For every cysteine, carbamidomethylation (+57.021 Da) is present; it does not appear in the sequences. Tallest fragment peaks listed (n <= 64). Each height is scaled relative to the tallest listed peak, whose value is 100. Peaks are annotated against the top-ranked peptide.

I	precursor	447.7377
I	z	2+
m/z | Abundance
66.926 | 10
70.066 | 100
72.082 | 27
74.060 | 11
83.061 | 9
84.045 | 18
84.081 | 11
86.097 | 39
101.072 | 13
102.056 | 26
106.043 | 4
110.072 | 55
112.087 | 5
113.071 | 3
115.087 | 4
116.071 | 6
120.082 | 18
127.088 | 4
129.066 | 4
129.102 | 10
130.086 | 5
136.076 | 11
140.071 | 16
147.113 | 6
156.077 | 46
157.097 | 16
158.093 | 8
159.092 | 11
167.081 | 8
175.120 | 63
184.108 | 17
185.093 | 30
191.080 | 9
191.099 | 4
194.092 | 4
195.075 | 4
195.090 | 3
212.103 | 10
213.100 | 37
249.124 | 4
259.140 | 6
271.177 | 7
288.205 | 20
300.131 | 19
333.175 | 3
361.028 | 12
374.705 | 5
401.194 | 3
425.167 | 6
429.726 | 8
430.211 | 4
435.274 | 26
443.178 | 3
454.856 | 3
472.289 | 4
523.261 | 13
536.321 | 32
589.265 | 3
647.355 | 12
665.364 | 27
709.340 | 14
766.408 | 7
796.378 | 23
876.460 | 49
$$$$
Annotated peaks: y1 = 175.120; y2 = 288.205; y3 = 435.274; y4 = 536.321; y5 = 665.364; y6 = 766.408; y1-NH3 = 158.093; y2-NH3 = 271.177; y5-H2O = 647.355; y6-H2O²⁺ = 374.705; b2-H2O = 212.103; b4-NH3 = 443.178; b5-H2O = 589.265; a1 = 101.072; T immonium = 74.060; E-H2O immonium = 84.045; L/I immonium = 86.097; E immonium = 102.056; R-NH3 immonium = 112.087; F immonium = 120.082
Leading candidate: QTETFLR
Match probability: 0.99
Other candidates: nothing close
Modified residues: none | Calculated mass: 893.4607 Da | Explained intensity: 35% | Bond coverage: 6 of 6 | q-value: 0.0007 | Organism: Streptomyces rimosus | Residues the ladder does not order: none

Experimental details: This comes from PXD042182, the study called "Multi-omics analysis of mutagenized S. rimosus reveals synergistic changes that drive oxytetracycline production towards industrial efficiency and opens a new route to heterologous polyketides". The sample analysed here came from Streptomyces rimosus subsp. rimosus. Sample details: material: cells. The enzyme used for digestion was trypsin. Mass spectrometer: Q Exactive HF. Note that fragments of known charge are reported as if singly charged.